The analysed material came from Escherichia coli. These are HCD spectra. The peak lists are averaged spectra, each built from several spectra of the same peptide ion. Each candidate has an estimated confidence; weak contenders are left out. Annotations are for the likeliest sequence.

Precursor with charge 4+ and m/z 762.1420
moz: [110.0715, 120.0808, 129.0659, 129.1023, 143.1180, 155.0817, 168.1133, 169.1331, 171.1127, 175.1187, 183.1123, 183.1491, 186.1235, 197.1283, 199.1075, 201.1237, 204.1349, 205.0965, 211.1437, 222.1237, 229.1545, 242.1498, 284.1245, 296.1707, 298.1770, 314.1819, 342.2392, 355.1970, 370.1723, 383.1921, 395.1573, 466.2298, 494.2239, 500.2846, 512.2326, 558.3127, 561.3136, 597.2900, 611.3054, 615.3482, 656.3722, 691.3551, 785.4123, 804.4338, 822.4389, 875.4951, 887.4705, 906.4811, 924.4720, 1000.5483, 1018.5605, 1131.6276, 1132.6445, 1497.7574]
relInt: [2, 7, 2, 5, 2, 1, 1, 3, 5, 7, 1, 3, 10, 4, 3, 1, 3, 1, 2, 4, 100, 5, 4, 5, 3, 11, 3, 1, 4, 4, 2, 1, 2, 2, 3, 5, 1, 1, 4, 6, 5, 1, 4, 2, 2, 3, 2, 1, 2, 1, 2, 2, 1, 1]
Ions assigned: y1+ = 175.1187, y4+ = 500.2846, y6+ = 656.3722, y7+ = 785.4123, b2+ = 199.1075, b3+ = 298.1770, y3-NH3+ = 370.1723, a2+ = 171.1127, Imm-H = 110.0715
Rank 1: TPVMDALWAN(deam)RPHTLIDASGLEVGLPDR, 60%; something unlisted, 40%